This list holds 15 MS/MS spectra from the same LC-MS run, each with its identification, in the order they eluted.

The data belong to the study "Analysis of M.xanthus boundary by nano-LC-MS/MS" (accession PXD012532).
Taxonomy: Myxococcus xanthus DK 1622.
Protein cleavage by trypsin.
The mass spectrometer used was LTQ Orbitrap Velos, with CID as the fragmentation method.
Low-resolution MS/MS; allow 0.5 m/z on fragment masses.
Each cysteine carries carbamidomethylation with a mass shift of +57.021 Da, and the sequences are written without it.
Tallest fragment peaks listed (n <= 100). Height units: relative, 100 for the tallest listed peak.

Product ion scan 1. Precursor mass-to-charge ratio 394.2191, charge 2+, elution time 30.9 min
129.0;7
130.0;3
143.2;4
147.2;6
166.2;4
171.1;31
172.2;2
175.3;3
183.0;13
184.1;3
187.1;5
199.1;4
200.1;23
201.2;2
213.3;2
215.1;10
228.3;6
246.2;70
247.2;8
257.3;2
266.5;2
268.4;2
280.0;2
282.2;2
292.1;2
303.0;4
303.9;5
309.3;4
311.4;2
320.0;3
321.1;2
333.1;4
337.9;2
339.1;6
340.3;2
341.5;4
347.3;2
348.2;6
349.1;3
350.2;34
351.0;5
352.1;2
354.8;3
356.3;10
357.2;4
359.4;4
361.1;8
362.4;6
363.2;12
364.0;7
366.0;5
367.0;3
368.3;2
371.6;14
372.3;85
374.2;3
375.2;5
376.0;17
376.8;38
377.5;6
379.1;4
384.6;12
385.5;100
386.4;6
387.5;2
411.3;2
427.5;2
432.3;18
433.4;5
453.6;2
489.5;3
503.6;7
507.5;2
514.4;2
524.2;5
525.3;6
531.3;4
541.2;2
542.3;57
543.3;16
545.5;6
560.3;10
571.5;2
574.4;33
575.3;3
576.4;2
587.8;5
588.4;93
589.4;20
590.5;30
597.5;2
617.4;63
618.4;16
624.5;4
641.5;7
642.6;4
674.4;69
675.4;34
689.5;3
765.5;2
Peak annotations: a2 = 143.2 | y1 = 147.2 | b2 = 171.1 | a3 = 200.1 | y2 = 246.2 | b4 = 356.3 | precursor-H2O^2 = 385.5 | y4 = 432.3 | y4 13C = 433.4 | b6-NH3 = 525.3 | b6 = 542.3 | b6 13C = 543.3 | y5 = 560.3 | y6 = 617.4 | y6 13C = 618.4 | b7 = 641.5 | b7 13C = 642.6 | y7 = 674.4 | y7 13C = 675.4
Peptide: LGGQADVK 99%
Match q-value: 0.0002; Order not fixed by the main ion series: A5-D6

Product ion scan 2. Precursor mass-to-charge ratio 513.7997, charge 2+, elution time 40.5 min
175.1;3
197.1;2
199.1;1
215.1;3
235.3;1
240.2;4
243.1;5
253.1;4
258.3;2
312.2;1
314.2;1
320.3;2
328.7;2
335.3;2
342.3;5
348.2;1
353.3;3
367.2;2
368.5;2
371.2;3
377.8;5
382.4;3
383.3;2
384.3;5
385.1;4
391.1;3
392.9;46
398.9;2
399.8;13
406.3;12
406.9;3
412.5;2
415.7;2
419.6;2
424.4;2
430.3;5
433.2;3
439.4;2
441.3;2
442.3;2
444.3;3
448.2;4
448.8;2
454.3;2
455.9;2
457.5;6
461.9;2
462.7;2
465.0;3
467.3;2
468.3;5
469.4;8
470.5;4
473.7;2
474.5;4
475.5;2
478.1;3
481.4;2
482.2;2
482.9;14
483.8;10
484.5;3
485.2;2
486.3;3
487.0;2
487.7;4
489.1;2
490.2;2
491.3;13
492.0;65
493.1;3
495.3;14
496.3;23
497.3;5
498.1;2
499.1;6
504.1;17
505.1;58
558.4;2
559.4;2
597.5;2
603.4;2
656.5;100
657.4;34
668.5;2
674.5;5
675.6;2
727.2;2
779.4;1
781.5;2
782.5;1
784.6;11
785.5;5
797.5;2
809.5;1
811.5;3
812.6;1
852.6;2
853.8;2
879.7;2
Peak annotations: y1 = 175.1 | a2 = 215.1 | b2 = 243.1 | y3-NH3 = 342.3 | b3-H2O = 353.3 | b3 = 371.2 | y7^2 = 392.9 | y4 = 430.3 | b4 = 468.3 | precursor-H2O^2 = 505.1 | b5 = 597.5 | y6 = 656.5 | y6 13C = 657.4 | y7 = 784.6 | y7 13C = 785.5 | b8 = 852.6
Peptide: LEKPEAIAR 99%
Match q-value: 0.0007; Order not fixed by the main ion series: L1-E2, A6-A8

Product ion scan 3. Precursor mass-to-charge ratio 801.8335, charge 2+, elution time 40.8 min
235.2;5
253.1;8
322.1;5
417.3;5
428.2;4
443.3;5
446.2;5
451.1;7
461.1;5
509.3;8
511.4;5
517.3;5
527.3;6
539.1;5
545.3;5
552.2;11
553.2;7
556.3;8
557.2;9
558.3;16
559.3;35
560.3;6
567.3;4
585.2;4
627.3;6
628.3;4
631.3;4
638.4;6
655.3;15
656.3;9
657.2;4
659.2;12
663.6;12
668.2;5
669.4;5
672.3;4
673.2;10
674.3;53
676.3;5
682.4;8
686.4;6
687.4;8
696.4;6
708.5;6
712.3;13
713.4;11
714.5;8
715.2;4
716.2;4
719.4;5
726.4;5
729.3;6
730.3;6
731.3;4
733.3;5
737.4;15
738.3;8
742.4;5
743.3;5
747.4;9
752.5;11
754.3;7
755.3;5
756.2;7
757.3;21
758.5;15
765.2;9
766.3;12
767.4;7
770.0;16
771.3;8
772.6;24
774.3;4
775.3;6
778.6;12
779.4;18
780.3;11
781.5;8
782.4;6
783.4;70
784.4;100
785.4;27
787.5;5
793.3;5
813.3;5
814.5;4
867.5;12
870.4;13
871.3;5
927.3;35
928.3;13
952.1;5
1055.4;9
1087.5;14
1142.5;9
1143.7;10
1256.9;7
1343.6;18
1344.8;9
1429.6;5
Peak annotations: y2 = 322.1 | b4-H2O = 443.3 | y3 = 451.1 | b4 = 461.1 | y4 = 552.2 | b6-NH3 = 659.2 | y12^2 = 672.3 | b6 = 676.3 | y5 = 712.3 | b7 = 733.3 | y13^2 = 752.5 | y6 = 813.3 | y7 = 870.4 | y7 13C = 871.3 | y8 = 927.3 | y8 13C = 928.3 | y9 = 1055.4 | y10 = 1142.5 | y12 = 1343.6
Peptide: VCSNSQGGTCTEFR 99%
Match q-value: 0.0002; Order not fixed by the main ion series: S3-N4, F13-R14

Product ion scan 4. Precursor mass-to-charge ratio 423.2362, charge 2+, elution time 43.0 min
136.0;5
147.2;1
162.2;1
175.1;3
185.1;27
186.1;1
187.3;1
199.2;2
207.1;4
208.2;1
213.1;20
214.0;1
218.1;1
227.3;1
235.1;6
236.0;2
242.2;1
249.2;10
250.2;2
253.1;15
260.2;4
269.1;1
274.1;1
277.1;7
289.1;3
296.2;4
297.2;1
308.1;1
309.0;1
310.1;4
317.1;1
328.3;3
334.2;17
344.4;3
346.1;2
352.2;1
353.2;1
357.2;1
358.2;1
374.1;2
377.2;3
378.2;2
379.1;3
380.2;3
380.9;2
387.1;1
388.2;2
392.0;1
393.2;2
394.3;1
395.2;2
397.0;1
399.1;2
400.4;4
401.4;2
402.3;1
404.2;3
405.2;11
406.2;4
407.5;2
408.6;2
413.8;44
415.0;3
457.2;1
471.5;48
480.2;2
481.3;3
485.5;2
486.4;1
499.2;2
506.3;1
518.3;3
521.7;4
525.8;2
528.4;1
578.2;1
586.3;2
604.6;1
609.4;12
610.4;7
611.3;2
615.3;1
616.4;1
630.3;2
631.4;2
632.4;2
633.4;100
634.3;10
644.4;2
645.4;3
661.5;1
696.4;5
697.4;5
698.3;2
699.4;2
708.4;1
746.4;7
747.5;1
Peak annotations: a2 = 185.1 | b2 = 213.1 | y2 = 260.2 | b3-H2O = 310.1 | b3 = 328.3 | precursor-H2O^2 = 413.8 | y4 = 518.3 | y5 = 633.4 | y5 13C = 634.3 | y6 = 746.4 | y6 13C = 747.5
Peptide: VIDEELK 98%
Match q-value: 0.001; Order not fixed by the main ion series: L6-K7

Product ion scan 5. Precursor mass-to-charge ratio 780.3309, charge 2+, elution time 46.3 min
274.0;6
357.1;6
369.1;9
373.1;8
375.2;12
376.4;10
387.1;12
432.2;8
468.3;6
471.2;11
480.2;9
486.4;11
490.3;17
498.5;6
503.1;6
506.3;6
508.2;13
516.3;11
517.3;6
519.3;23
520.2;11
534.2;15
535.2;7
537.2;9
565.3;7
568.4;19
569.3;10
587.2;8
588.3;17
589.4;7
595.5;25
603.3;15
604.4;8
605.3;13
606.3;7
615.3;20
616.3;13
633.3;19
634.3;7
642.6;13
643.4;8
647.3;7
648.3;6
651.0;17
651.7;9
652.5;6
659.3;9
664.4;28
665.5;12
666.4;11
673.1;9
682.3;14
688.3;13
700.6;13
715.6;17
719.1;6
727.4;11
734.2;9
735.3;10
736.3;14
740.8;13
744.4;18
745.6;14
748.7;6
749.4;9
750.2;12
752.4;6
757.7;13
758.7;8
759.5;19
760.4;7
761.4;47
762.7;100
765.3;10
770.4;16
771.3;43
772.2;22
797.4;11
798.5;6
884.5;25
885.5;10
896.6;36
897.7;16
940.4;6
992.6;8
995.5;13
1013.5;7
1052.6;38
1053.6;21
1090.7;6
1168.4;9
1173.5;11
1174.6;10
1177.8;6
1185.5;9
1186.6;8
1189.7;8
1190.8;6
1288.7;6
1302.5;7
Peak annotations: y3-H2O = 357.1 | b3-H2O = 369.1 | y3 = 375.2 | b3 = 387.1 | y4 = 490.3 | y10^2 = 587.2 | y5 = 603.3 | y5 13C = 604.4 | precursor-H2O^2 = 771.3 | y7 = 797.4 | y7 13C = 798.5 | y8 = 884.5 | y8 13C = 885.5 | y9-H2O = 995.5 | y9 = 1013.5 | b9-H2O = 1052.6 | b9-H2O 13C = 1053.6 | y10 = 1173.5 | b10 = 1185.5 | b10 13C = 1186.6 | y11 = 1302.5
Peptide: CPECESGHLDLSR 99%
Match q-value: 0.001; Order not fixed by the main ion series: C1-P2, G7-H8, L11-R13

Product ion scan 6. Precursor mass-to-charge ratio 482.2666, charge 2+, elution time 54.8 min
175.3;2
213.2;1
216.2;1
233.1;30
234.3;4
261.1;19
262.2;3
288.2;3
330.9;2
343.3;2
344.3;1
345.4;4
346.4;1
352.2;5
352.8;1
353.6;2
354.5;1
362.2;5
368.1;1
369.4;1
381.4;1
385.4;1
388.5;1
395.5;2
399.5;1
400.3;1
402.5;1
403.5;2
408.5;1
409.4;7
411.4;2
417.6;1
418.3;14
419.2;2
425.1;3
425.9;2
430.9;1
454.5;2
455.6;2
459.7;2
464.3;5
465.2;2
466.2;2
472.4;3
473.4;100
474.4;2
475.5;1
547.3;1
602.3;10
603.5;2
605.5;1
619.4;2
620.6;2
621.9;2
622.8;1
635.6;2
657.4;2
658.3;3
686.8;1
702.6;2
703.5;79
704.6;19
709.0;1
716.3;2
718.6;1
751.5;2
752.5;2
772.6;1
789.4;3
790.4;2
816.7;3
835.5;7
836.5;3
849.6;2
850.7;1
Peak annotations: y1 = 175.3 | a2 = 233.1 | b2 = 261.1 | y2 = 288.2 | y3 = 345.4 | y6^2 = 352.2 | b3 = 362.2 | y5 = 602.3 | y5 13C = 603.5 | b6-H2O = 658.3 | y6 = 703.5 | y6 13C = 704.6 | b7 = 789.4 | b7 13C = 790.4 | y7 = 816.7
Peptide: FLTEQGLR 99%
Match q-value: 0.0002; Order not fixed by the main ion series: E4-Q5

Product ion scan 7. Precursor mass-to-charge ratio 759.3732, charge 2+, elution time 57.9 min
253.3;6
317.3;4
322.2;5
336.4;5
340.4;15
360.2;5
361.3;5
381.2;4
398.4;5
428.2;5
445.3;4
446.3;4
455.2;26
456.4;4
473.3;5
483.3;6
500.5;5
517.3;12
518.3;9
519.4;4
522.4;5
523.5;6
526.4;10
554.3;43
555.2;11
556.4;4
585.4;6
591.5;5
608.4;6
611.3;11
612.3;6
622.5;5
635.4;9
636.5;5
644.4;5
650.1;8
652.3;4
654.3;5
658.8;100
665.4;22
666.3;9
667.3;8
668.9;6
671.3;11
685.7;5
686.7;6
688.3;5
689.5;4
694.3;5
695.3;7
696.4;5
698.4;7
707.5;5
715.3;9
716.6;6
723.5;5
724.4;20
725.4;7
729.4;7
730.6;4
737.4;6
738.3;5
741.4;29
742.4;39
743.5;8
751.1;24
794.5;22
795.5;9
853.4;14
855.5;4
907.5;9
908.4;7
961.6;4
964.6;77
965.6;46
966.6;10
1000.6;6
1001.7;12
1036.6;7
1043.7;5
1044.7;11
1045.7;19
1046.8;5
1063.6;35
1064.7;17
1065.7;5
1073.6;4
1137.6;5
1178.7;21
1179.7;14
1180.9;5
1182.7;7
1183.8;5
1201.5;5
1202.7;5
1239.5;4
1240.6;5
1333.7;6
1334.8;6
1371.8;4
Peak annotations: y3 = 317.3 | b3-H2O = 322.2 | b3 = 340.4 | y4 = 445.3 | b4 = 455.2 | b4 13C = 456.4 | b5 = 554.3 | b5 13C = 555.2 | y5 = 608.4 | b6 = 611.3 | y6 = 665.4 | y6 13C = 666.3 | b7 = 724.4 | b7 13C = 725.4 | y7 = 794.5 | y7 13C = 795.5 | b8 = 853.4 | y8 = 907.5 | y9 = 964.6 | y9 13C = 965.6 | y10-H2O = 1045.7 | y10-H2O 13C = 1046.8 | y10 = 1063.6 | y10 13C = 1064.7 | b10 = 1073.6 | y11 = 1178.7 | y11 13C = 1179.7 | b11 = 1201.5 | b12-H2O = 1240.6 | b13 = 1371.8
Peptide: MAHDVGIEGYQGLK 99%
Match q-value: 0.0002; Order not fixed by the main ion series: M1-H3, G12-L13

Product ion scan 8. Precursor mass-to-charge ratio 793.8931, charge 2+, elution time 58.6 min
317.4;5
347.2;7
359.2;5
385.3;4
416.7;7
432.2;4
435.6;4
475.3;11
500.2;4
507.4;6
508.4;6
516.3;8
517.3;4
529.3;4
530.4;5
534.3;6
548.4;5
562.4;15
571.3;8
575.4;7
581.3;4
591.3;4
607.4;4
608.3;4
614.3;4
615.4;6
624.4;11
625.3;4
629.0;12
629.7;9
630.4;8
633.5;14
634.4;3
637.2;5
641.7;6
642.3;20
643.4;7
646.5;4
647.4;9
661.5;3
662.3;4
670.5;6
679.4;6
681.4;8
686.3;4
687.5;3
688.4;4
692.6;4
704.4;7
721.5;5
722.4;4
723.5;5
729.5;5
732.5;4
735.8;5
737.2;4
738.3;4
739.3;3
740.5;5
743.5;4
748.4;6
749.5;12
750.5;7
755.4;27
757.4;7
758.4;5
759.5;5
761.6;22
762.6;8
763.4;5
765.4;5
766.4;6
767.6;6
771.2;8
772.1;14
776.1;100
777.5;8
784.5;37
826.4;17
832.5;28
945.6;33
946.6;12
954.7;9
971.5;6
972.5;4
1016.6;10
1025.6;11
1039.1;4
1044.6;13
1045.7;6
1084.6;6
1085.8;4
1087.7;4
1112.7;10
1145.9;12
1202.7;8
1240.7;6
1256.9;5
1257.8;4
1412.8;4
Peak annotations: y3 = 347.2 | b4 = 385.3 | y4 = 475.3 | b5 = 500.2 | y5 = 562.4 | b6 = 571.3 | a7 = 614.3 | y6-H2O = 615.4 | b7-H2O = 624.4 | b7-H2O 13C = 625.3 | y6 = 633.5 | y6 13C = 634.4 | b7 = 642.3 | b7 13C = 643.4 | y7-H2O = 743.5 | b8 = 755.4 | y7 = 761.6 | y7 13C = 762.6 | precursor-H2O^2 = 784.5 | b9 = 826.4 | y8 = 832.5 | y9 = 945.6 | y9 13C = 946.6 | y10 = 1016.6 | b11 = 1025.6 | a12 = 1084.6 | y11 = 1087.7 | b12 = 1112.7 | y12 = 1202.7 | b13 = 1240.7 | b15 = 1412.8
Peptide: DPTADAALAQASQTAR 99%
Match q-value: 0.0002; Order not fixed by the main ion series: D1-A4, T14-A15

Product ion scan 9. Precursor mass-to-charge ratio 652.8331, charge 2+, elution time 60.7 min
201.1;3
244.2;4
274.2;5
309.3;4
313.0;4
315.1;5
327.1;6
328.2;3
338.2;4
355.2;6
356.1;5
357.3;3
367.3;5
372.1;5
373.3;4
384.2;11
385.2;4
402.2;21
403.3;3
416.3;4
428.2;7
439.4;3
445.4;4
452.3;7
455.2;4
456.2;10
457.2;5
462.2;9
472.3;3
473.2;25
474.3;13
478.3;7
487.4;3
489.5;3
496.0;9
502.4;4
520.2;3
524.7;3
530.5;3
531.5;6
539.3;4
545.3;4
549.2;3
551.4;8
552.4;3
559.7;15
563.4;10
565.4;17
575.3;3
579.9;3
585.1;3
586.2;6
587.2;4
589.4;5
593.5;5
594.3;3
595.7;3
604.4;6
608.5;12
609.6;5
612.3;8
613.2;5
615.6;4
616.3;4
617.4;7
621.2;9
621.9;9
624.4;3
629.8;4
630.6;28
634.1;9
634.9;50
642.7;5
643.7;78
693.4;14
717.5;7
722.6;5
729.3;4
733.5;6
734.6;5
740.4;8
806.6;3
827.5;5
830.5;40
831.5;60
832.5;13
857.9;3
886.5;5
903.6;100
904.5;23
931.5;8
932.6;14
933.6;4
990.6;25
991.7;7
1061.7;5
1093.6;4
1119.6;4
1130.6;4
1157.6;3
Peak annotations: b3 = 244.2 | y2 = 274.2 | b4 = 315.1 | b5-H2O = 384.2 | b5 = 402.2 | y4 = 478.3 | y9^2 = 496.0 | y5 = 565.4 | b7 = 612.3 | precursor-H2O^2 = 643.7 | y6 = 693.4 | b8 = 740.4 | b9 = 827.5 | y8 = 903.6 | y8 13C = 904.5 | y9 = 990.6 | y9 13C = 991.7 | y10 = 1061.7 | b12 = 1130.6
Peptide: GGEASPLQSGFVR 99%
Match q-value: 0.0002; Order not fixed by the main ion series: G1-E3, P6-L7, G10-F11

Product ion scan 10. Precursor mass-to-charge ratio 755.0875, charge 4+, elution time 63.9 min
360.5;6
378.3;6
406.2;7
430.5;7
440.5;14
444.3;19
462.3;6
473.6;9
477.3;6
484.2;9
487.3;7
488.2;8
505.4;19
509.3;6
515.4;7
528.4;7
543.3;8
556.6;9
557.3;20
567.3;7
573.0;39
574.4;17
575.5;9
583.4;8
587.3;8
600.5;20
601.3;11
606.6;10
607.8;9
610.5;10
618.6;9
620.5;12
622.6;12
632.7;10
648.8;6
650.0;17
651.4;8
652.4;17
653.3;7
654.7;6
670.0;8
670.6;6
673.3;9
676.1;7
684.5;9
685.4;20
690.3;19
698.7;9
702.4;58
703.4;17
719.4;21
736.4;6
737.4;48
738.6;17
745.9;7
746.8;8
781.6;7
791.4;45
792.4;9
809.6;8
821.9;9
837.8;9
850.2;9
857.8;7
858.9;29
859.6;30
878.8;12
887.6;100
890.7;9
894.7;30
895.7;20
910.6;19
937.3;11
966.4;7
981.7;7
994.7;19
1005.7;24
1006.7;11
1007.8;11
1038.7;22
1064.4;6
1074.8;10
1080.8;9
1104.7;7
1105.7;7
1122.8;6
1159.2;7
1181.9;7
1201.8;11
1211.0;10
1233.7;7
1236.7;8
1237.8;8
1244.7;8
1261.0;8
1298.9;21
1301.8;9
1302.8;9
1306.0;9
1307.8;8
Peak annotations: y16^3 = 573.0 | b5 = 574.4 | b5 13C = 575.5 | b6 = 702.4 | b6 13C = 703.4 | y16^2 = 858.9 | y17^2 = 887.6 | y19^2 = 994.7 | y20^2 = 1074.8
Peptide: CVSNIQPACDVGPTASPHGDLFCSSQGR 90%
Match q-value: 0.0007; Order not fixed by the main ion series: C1-I5, P7-A8, D10-V11, P13-R28

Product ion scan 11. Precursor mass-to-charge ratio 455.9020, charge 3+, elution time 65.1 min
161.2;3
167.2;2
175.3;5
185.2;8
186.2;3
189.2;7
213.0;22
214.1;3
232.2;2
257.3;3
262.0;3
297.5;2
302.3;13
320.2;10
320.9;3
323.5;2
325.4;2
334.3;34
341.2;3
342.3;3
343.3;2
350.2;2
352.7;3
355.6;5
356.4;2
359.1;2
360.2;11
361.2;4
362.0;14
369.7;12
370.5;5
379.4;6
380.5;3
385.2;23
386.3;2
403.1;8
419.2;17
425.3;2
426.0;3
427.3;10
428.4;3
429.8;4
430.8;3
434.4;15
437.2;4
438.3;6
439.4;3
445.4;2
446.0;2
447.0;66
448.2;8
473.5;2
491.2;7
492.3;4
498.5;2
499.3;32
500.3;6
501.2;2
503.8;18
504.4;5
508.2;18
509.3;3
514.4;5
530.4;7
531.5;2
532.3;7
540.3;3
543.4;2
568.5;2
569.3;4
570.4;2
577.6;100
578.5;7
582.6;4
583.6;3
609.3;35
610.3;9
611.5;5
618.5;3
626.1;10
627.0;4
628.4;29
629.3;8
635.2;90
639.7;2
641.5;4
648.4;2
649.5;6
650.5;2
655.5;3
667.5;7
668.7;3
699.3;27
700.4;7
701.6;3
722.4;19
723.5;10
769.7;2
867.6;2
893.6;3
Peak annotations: b2 = 213.0 | b6^2 = 334.3 | b3 = 360.2 | b3 13C = 361.2 | b7^2 = 369.7 | y3 = 385.2 | y3 13C = 386.3 | y7^2 = 419.2 | b8^2 = 434.4 | y8^2 = 447.0 | y4 = 499.3 | y4 13C = 500.3 | y9^2 = 503.8 | y10^2 = 577.6 | y5 = 628.4 | y5 13C = 629.3 | y11^2 = 635.2 | y6 = 699.3 | y6 13C = 700.4
Peptide: PDFLGHAENPLR 99%
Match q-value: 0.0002; Order not fixed by the main ion series: P10-R12

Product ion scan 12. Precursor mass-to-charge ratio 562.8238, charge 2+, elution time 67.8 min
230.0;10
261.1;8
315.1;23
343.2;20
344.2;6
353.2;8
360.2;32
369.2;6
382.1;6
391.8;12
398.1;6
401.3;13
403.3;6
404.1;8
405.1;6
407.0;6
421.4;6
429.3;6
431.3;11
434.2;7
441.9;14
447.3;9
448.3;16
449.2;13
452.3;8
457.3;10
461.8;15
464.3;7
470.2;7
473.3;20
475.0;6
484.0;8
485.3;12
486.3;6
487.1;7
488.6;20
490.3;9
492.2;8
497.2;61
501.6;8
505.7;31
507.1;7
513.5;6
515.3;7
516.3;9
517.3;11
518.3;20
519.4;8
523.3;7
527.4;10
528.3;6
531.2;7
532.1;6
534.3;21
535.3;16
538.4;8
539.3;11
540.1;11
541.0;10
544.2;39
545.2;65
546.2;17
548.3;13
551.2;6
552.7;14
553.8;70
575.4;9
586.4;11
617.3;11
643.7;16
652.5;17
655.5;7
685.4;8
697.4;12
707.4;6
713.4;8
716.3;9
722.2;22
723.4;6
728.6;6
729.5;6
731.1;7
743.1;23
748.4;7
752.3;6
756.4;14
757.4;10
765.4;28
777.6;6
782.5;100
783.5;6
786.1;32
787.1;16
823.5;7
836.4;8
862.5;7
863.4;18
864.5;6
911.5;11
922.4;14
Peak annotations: b3 = 230.0 | a4 = 315.1 | b4 = 343.2 | y3 = 360.2 | y7^2 = 391.8 | y8^2 = 448.3 | y4 = 473.3 | y9^2 = 505.7 | y10^2 = 534.3 | b6 = 539.3 | precursor-H2O^2 = 553.8 | y5 = 586.4 | y6 = 685.4 | b8 = 765.4 | y7 = 782.5 | y7 13C = 783.5
Peptide: GGDLPVLIANR 99%
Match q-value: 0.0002; Order not fixed by the main ion series: A9-R11

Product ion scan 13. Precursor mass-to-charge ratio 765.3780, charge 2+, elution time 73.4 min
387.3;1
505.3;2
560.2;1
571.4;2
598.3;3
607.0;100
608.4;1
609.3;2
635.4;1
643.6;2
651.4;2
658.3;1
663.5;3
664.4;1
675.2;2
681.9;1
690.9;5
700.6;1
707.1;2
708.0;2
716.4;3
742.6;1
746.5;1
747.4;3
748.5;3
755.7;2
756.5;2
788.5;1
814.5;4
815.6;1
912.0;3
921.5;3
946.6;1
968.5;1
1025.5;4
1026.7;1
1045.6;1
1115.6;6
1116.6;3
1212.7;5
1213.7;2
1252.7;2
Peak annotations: y6 = 571.4 | y13^2 = 607.0 | y14^2 = 663.5 | b7 = 716.4 | y9 = 814.5 | y9 13C = 815.6 | y12 = 1115.6 | y12 13C = 1116.6 | y13 = 1212.7 | y13 13C = 1213.7
Peptide: FGLPPGFGGEGNGPAR 90%
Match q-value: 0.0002; Order not fixed by the main ion series: F1-G2, P5-F7, G8-E10, G11-R16

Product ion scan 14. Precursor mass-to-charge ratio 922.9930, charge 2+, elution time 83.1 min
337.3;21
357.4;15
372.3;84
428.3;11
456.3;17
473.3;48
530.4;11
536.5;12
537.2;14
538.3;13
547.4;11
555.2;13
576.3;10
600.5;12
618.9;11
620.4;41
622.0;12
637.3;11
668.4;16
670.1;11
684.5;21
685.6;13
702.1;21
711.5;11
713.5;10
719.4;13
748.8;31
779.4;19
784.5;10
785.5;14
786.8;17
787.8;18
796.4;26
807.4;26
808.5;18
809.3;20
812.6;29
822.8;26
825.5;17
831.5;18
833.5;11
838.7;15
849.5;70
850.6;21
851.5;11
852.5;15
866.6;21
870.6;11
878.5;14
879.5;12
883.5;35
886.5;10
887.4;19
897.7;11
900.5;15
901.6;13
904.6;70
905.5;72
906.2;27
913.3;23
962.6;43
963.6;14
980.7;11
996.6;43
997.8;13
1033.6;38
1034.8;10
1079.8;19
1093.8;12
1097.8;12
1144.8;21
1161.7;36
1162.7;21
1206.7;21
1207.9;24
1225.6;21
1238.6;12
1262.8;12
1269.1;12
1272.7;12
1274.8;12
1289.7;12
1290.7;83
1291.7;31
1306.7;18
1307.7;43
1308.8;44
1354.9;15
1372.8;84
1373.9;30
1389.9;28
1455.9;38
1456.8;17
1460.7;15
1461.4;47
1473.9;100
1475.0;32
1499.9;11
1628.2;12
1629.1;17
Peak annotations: y3 = 372.3 | a5 = 428.3 | b5 = 456.3 | y4 = 473.3 | y5 = 620.4 | b7 = 684.5 | a8 = 784.5 | b8 = 812.6 | y7-H2O = 831.5 | y7 = 849.5 | y7 13C = 850.6 | b9 = 883.5 | y8 = 962.6 | y8 13C = 963.6 | b10 = 996.6 | y9 = 1033.6 | y9 13C = 1034.8 | y10 = 1161.7 | y10 13C = 1162.7 | b12 = 1225.6 | y11-H2O = 1272.7 | y11 = 1290.7 | y11 13C = 1291.7 | b13 = 1372.8 | b13 13C = 1373.9 | y12 = 1389.9 | b14-H2O = 1455.9 | b14 = 1473.9 | b14 13C = 1475.0
Peptide: VEGVAVEQALTQFTPQK 99%
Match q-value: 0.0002; Order not fixed by the main ion series: V1-A5, T11-Q12, P15-K17

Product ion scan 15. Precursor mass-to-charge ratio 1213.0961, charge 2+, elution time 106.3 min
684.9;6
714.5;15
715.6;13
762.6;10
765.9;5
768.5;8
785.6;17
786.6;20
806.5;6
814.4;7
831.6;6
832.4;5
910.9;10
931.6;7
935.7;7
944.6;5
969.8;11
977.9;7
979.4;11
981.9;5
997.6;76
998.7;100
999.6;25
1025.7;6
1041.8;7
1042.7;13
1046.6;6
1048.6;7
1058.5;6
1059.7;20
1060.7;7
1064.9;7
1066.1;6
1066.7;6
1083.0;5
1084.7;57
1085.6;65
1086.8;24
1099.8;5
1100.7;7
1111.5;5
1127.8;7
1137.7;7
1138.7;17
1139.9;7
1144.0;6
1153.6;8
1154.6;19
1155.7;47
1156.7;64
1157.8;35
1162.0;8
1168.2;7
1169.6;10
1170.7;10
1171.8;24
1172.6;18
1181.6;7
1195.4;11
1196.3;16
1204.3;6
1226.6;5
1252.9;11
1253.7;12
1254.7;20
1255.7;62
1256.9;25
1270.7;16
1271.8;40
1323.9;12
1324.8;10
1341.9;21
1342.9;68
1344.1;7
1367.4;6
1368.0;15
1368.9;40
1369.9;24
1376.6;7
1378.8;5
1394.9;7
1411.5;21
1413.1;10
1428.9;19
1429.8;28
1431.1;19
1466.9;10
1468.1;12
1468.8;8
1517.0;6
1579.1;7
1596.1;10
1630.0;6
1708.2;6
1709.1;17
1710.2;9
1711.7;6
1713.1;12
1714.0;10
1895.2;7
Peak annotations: y7 = 714.5 | y8-NH3 = 768.5 | y8 = 785.6 | b8-NH3 = 814.4 | b8 = 831.6 | a9 = 931.6 | y10 = 997.6 | b10 = 1058.5 | y11-H2O = 1066.7 | y11 = 1084.7 | y12-H2O = 1137.7 | y12-NH3 = 1138.7 | y12-NH3 13C = 1139.9 | b11-H2O = 1153.6 | b11-NH3 = 1154.6 | y12 = 1155.7 | b11 = 1171.8 | b11 13C = 1172.6 | precursor-H2O^2 = 1204.3 | b12-NH3 = 1253.7 | y13 = 1254.7 | b12 = 1270.7 | b13 = 1341.9 | y14 = 1368.0 | b14 = 1428.9 | y15 = 1466.9 | y17 = 1708.2 | b17 = 1711.7
Peptide: ADDACGQLQVIVASPDAPTNGLGR 90%
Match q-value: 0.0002; Order not fixed by the main ion series: A1-Q7, P15-D16, P18-R24